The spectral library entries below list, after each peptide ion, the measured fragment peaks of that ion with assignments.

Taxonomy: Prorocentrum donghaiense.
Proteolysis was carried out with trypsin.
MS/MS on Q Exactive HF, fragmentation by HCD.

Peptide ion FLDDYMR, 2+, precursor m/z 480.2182
• mz 103.054 abund 35
• mz 104.053 abund 35 immonium M
• mz 110.072 abund 48
• mz 120.081 abund 999 immonium F
• mz 129.102 abund 59
• mz 130.086 abund 32
• mz 136.076 abund 96 immonium Y
• mz 141.102 abund 10
• mz 147.112 abund 43
• mz 158.092 abund 33 y(1)-17
• mz 159.092 abund 15
• mz 175.119 abund 130 y(1)
• mz 185.129 abund 10
• mz 199.180 abund 40
• mz 201.123 abund 29 int LD-28
• mz 207.112 abund 11
• mz 229.118 abund 27 int LD
• mz 233.164 abund 221 a(2)
• mz 251.150 abund 11
• mz 261.159 abund 12 b(2)
• mz 267.115 abund 12
• mz 289.132 abund 37 y(2)-17
• mz 304.360 abund 12
• mz 304.396 abund 12
• mz 306.159 abund 11 y(2)
• mz 344.144 abund 10 int LDD
• mz 394.124 abund 24 int DDY
• mz 469.222 abund 131 y(3)
• mz 584.247 abund 78 y(4)
• mz 699.276 abund 228 y(5)
• mz 732.388 abund 27
• mz 812.349 abund 70
Est. probability: 99%

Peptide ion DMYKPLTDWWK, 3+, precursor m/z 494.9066
• mz 101.107 abund 11 immonium K
• mz 104.053 abund 99 immonium M
• mz 115.087 abund 10
• mz 120.081 abund 70
• mz 126.055 abund 10
• mz 129.102 abund 999 y(1)-18
• mz 129.110 abund 17
• mz 130.065 abund 53
• mz 130.086 abund 52 y(1)-17
• mz 132.080 abund 12
• mz 136.075 abund 172 immonium Y
• mz 143.118 abund 18
• mz 147.043 abund 11
• mz 147.112 abund 82 y(1)
• mz 153.066 abund 75
• mz 154.049 abund 16
• mz 159.058 abund 49
• mz 159.091 abund 214 immonium W
• mz 170.059 abund 19
• mz 171.076 abund 632
• mz 171.093 abund 15
• mz 175.119 abund 15
• mz 183.149 abund 66
• mz 201.123 abund 13
• mz 211.143 abund 35
• mz 214.096 abund 15
• mz 215.139 abund 13
• mz 219.079 abund 393 a(2)
• mz 229.064 abund 12 b(2)-18
• mz 234.144 abund 13
• mz 247.073 abund 56 b(2)
• mz 247.143 abund 32
• mz 267.114 abund 16
• mz 274.119 abund 10
• mz 275.138 abund 20
• mz 292.164 abund 100
• mz 302.112 abund 14
• mz 304.364 abund 20
• mz 304.400 abund 12
• mz 311.242 abund 15
• mz 312.192 abund 13 int PLT
• mz 316.164 abund 11 y(2)-17
• mz 333.191 abund 97 y(2)
• mz 343.200 abund 12
• mz 345.162 abund 11
• mz 403.161 abund 31 int TDW
• mz 427.215 abund 51 int PLTD
• mz 474.304 abund 14
• mz 519.270 abund 97 y(3)
• mz 585.301 abund 13
• mz 613.294 abund 42 int PLTDW
• mz 634.293 abund 72 y(4)
• mz 735.340 abund 65 y(5)
• mz 745.435 abund 19
• mz 799.378 abund 16 int PLTDWW
• mz 848.425 abund 12 y(6)
• mz 850.415 abund 12
• mz 927.466 abund 32 y(7)-18
• mz 945.478 abund 212 y(7)
Est. probability: 99%

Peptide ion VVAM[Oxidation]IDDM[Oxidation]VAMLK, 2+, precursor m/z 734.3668
• mz 101.071 abund 164
• mz 104.053 abund 150 immonium M
• mz 110.071 abund 196
• mz 120.081 abund 507
• mz 129.102 abund 482 y(1)-18
• mz 130.086 abund 189 y(1)-17
• mz 136.075 abund 405
• mz 141.102 abund 177
• mz 143.081 abund 171
• mz 143.118 abund 167
• mz 147.113 abund 345 y(1)
• mz 159.091 abund 123
• mz 159.113 abund 104
• mz 169.097 abund 285
• mz 169.133 abund 116
• mz 171.113 abund 81
• mz 171.149 abund 999 a(2)
• mz 173.128 abund 90
• mz 175.119 abund 201
• mz 183.149 abund 171
• mz 185.164 abund 483
• mz 187.107 abund 97
• mz 191.085 abund 200
• mz 197.128 abund 82
• mz 199.144 abund 465 b(2)
• mz 199.178 abund 108
• mz 201.123 abund 98
• mz 207.112 abund 82
• mz 211.143 abund 95
• mz 213.159 abund 349
• mz 217.136 abund 157
• mz 219.079 abund 192
• mz 219.148 abund 244
• mz 235.108 abund 78
• mz 240.134 abund 102
• mz 245.131 abund 84
• mz 246.181 abund 102
• mz 247.144 abund 120
• mz 249.160 abund 90
• mz 260.197 abund 138 y(2)
• mz 268.165 abund 231
• mz 273.065 abund 100
• mz 286.175 abund 280
• mz 292.129 abund 119
• mz 300.135 abund 80
• mz 341.217 abund 75
• mz 358.154 abund 103
• mz 391.238 abund 109 y(3)
• mz 400.145 abund 125
• mz 462.275 abund 145 y(4)
• mz 539.255 abund 95
• mz 785.391 abund 102
• mz 799.454 abund 143
• mz 826.514 abund 242
• mz 833.502 abund 113
• mz 871.487 abund 139
• mz 874.429 abund 141 y(8)-64
• mz 938.427 abund 182 y(8)
• mz 955.556 abund 88
• mz 956.564 abund 114
• mz 987.518 abund 85 y(9)-64
• mz 1051.516 abund 121 y(9)
• mz 1205.587 abund 163 y(11)-64
• mz 1269.586 abund 118 y(11)
Est. probability: 99%

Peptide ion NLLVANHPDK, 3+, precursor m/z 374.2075
• mz 101.071 abund 62
• mz 104.053 abund 184
• mz 110.071 abund 743 immonium H
• mz 112.087 abund 42
• mz 115.086 abund 45
• mz 120.081 abund 357
• mz 129.102 abund 593 y(1)-18
• mz 130.086 abund 368 y(1)-17
• mz 136.075 abund 263
• mz 138.092 abund 54
• mz 141.102 abund 290
• mz 143.117 abund 232
• mz 145.097 abund 67
• mz 147.077 abund 49
• mz 147.113 abund 571 y(1)
• mz 155.117 abund 299
• mz 156.077 abund 85
• mz 157.134 abund 165
• mz 158.093 abund 83
• mz 159.077 abund 49
• mz 163.395 abund 40
• mz 166.086 abund 43
• mz 169.133 abund 248
• mz 171.113 abund 88
• mz 173.152 abund 51
• mz 175.118 abund 415
• mz 183.112 abund 314
• mz 185.127 abund 48
• mz 185.165 abund 823
• mz 187.144 abund 46
• mz 199.179 abund 283
• mz 200.139 abund 999 a(2)
• mz 201.122 abund 52
• mz 202.613 abund 46
• mz 213.087 abund 57
• mz 213.160 abund 192
• mz 217.137 abund 48
• mz 219.725 abund 60
• mz 224.116 abund 44
• mz 228.134 abund 95 b(2)
• mz 233.163 abund 92
• mz 235.120 abund 95
• mz 252.109 abund 59
• mz 260.197 abund 74
• mz 262.139 abund 89 y(2)
• mz 272.173 abund 61
• mz 282.181 abund 51
• mz 304.390 abund 149
• mz 305.137 abund 52
• mz 307.163 abund 79
• mz 323.145 abund 244 int ANH
• mz 359.192 abund 474 y(3)
• mz 399.376 abund 43
• mz 422.206 abund 44
• mz 448.215 abund 178
• mz 490.245 abund 42
• mz 504.280 abund 89
• mz 522.236 abund 72
• mz 535.251 abund 43
• mz 610.289 abund 54 y(5)
• mz 634.306 abund 190
• mz 635.324 abund 89
• mz 681.334 abund 408 y(6)
• mz 780.398 abund 157 y(7)
Est. probability: 99%